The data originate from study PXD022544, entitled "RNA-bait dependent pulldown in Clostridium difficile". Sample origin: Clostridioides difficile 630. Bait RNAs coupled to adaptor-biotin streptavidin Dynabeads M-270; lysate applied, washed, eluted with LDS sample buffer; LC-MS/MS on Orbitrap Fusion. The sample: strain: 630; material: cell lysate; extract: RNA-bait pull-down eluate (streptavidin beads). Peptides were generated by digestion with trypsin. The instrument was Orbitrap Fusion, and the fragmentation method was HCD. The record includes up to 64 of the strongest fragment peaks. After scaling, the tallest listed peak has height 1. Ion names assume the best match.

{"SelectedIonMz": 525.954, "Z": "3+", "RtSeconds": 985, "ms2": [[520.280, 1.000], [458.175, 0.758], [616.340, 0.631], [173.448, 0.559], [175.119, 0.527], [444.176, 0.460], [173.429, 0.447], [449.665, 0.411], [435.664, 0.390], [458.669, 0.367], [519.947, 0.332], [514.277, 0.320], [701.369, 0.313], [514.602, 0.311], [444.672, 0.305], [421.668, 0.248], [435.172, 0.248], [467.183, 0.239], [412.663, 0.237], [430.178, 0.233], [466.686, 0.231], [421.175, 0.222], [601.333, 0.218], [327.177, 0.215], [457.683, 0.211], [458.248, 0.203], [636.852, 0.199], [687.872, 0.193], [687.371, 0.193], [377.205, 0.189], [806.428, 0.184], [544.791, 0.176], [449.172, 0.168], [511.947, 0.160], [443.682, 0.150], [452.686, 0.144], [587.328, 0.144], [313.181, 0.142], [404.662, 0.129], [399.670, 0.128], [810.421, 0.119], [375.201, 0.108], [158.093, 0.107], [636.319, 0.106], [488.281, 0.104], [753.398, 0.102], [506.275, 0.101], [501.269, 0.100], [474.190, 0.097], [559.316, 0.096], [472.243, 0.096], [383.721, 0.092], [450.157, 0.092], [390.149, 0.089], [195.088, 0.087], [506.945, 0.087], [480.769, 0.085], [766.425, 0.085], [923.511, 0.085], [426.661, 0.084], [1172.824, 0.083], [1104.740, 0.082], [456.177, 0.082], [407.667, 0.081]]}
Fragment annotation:
ion	m/z
y1	175.119
y3	375.201
y4	488.281
y5	559.316
y6	616.340
y7	753.398
y7²⁺	377.205
y8	810.421
y9	923.511
y14³⁺	506.945
b6²⁺	327.177
b7	766.425
b7²⁺	383.721
b11²⁺	544.791
b12²⁺	601.333
b13²⁺	636.852
b14²⁺	701.369
y1-NH3	158.093
b6-NH3	636.319
b8-NH3	806.428
b9-NH3²⁺	472.243
p-H2O³⁺	519.947
p-NH3³⁺	520.280
Leading candidate: GPGRREIGHGALAER (confident, 99%)
Formula: C65H110N26O20; Calculated monoisotopic mass: 1574.8390 Da; Intensity explained: 36%; Bonds covered: 10 of 14; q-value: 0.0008; Taxon: Clostridioides difficile; Measured neutral mass: 1574.840 Da; Order taken from the database: P2-E6